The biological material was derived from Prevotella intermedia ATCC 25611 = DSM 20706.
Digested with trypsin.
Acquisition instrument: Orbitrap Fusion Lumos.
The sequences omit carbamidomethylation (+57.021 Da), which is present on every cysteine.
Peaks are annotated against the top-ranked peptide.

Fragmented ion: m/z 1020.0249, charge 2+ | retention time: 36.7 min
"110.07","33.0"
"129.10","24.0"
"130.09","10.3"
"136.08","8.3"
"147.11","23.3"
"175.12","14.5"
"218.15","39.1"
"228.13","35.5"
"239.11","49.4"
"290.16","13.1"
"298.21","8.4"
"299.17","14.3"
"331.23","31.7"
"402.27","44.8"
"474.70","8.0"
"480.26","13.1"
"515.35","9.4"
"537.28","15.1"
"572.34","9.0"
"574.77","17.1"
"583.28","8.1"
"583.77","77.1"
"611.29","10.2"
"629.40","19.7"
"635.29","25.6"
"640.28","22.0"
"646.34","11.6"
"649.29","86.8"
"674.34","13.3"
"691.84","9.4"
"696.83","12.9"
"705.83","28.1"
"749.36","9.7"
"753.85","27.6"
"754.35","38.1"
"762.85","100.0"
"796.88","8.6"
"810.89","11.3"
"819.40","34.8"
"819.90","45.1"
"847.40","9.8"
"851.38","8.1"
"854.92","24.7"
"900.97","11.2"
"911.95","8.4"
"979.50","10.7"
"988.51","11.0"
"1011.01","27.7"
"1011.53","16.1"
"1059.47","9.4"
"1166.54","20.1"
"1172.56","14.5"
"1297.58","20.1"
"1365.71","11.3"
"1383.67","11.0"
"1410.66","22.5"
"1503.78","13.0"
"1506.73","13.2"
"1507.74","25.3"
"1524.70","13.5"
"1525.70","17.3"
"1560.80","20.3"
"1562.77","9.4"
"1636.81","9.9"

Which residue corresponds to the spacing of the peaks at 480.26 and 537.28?
Peak-to-peak difference 57.02; matches glycine (G), residue mass 57.02.

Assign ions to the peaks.
147.11 → y1
218.15 → y2
331.23 → y3
402.27 → y4
515.35 → y5
629.40 → y6
1365.71 → y13
900.97 → y17^2+
239.11 → b2
480.26 → b4
537.28 → b5
674.34 → b6
1166.54 → b11
583.77 → b11^2+
1297.58 → b12
649.29 → b12^2+
1410.66 → b13
705.83 → b13^2+
1524.70 → b14
762.85 → b14^2+
819.40 → b15^2+
854.92 → b16^2+
129.10 → y1-18
130.09 → y1-17
646.34 → y12-17^2+
574.77 → b11-18^2+
640.28 → b12-18^2+
696.83 → b13-18^2+
753.85 → b14-18^2+
754.35 → b14-17^2+
810.89 → b15-17^2+
228.13 → internal IN
298.21 → internal IAL
299.17 → internal LQG
110.07 → imm H
819.90 → b15^2+ isotope
1525.70 → b14 isotope

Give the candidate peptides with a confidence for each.
HTLQGHGSSFNMINIALAK - confident, 99%

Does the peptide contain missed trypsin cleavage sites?
No, none.

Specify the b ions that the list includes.
b2, b4, b5, b6, b11, b12, b13, b14, b15 and b16.